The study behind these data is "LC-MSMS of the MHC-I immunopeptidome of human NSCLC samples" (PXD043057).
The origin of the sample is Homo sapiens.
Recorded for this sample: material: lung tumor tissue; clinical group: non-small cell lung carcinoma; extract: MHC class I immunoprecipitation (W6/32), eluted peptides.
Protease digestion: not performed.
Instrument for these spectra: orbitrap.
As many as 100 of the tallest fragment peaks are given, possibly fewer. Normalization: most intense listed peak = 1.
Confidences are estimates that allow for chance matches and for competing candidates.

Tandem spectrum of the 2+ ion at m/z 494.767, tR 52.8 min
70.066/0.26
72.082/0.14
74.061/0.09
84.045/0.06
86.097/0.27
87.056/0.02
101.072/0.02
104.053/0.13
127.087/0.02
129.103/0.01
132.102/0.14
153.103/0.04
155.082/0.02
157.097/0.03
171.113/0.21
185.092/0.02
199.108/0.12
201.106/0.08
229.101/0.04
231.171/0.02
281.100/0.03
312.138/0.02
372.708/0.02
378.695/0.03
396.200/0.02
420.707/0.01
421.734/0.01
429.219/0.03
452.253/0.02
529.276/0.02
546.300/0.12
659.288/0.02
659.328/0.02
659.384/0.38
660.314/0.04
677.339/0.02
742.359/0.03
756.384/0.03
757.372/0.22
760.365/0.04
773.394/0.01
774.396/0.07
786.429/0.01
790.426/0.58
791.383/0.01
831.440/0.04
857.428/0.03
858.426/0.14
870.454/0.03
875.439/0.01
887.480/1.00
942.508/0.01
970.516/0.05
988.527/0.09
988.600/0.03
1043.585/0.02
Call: TPMLRSGNL
Reliability: firm, 99%
Runners-up: -
Modified residues: none
Calculated mass: 987.5172 Da
Matched intensity: 73%
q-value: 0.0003
Source protein: Integrin beta-4 (ITGB4, P16144)
Precursor neutral mass: 987.519 Da
Peak labels: y1 +L at 132.102 | y5 at 546.300 | y6 +L at 659.384 | y7 +M at 790.426 | y8 +P at 887.480 | b2 +TP at 199.108 | b8 at 857.428 | b8++ at 429.219 | y5-NH3 at 529.276 | y7-NH3 at 773.394 | y8-NH3 at 870.454 | b3-H2O at 312.138 | b8-NH3++ at 420.707 | a1 at 74.061 | a2 at 171.113 | p at 988.527 | int(PM-CO) at 201.106 | int(PM) at 229.101 | immonium P at 70.066 | immonium L/I at 86.097 | immonium N at 87.056 | immonium M at 104.053